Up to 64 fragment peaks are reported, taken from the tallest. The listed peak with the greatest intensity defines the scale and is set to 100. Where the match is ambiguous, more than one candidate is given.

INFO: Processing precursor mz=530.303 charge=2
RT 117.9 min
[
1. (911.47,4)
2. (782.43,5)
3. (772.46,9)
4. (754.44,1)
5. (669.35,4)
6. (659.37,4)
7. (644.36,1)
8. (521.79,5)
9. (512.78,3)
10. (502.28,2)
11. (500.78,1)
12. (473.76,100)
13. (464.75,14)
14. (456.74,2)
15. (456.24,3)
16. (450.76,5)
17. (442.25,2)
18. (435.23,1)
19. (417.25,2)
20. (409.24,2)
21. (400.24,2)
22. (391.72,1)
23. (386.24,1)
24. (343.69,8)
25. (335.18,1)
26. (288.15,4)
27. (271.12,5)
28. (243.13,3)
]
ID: MRLERLEL
Reliability: 99%
Not ruled out: none
PTMs: none
Matched intensity: 37%
Bonds covered: 5 of 7
Protein's organism: Homo sapiens
Observed mass: 1058.591 Da
Order not shown by the fragments: M1-R2, E4-R5
Fragment assignments: 243.13 y2-H2O; 271.12 b2-NH3; 288.15 b2; 335.18 b5-NH3²⁺; 343.69 b5²⁺; 391.72 b6-NH3²⁺; 400.24 b6²⁺; 456.24 b7-NH3²⁺; 464.75 b7²⁺; 521.79 p-NH3²⁺; 659.37 y5; 669.35 b5-NH3; 754.44 y6-H2O; 772.46 y6; 782.43 b6-NH3; 911.47 b7-NH3

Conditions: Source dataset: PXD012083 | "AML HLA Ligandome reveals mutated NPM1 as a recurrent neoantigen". Biological source: Homo sapiens. Sample conditions: material: peripheral blood mononuclear cells; clinical group: acute myeloid leukemia; extract: HLA-bound peptides (immunoprecipitation). The samples were not digested with a protease. Frag. method: CID.